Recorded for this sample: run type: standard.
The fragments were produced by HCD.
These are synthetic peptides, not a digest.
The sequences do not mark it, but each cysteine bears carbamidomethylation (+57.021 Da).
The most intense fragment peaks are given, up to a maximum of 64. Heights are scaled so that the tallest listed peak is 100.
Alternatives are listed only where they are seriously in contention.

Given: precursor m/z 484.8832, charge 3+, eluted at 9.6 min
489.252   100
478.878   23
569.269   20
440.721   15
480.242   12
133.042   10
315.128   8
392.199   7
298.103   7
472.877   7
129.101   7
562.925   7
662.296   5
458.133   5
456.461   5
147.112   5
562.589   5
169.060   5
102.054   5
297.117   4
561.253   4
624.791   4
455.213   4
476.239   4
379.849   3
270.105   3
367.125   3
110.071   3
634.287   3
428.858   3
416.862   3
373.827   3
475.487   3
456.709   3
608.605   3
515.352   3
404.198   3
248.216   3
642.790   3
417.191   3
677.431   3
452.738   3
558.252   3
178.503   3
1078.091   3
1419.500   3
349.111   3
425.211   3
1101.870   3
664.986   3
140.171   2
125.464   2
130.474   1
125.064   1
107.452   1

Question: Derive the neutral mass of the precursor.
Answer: 1451.628 Da, which is the difference m/z − 1.00728 multiplied by 3.

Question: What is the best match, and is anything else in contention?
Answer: EGECPPHKNPCK [high, 99%]

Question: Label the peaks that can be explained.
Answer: a1 at 102.05 | H immonium at 110.07 | y1-H2O at 129.10 | C(cam) immonium at 133.04 | y1 at 147.11 | b2-H2O at 169.06 | b3-H2O at 298.10 | y9³⁺ at 379.85 | y6²⁺ at 392.20 | y3 at 404.20 | y7²⁺ at 440.72 | b4-H2O at 458.13 | precursor-H2O³⁺ at 478.88 | y8²⁺ at 489.25 | y9²⁺ at 569.27 | y10-H2O²⁺ at 624.79 | y11²⁺ at 662.30